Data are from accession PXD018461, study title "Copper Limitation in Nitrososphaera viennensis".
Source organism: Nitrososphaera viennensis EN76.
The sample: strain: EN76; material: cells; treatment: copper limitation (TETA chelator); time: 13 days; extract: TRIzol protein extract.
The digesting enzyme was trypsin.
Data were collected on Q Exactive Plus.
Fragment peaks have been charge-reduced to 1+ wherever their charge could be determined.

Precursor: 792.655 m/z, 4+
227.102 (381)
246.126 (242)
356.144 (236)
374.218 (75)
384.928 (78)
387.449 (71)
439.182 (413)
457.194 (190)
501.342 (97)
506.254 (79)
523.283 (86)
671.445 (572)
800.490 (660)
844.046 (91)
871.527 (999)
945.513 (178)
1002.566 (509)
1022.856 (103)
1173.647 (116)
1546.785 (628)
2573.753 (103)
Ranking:
1. IKFNLSGANLDMELPEETYMAEGLQIIK 90%
PTMs: none
Elemental formula: C141H227N33O45S2
Observed mass: 3166.591 Da
Labelled peaks: y8 = 871.527; y7 = 800.490; b14 = 1546.785; y6 = 671.445; y9 = 1002.566; internal-PE = 227.102; internal-PEE = 356.144; internal-PEET = 457.194; b9 = 945.513; b11 = 1173.647; y4 = 501.342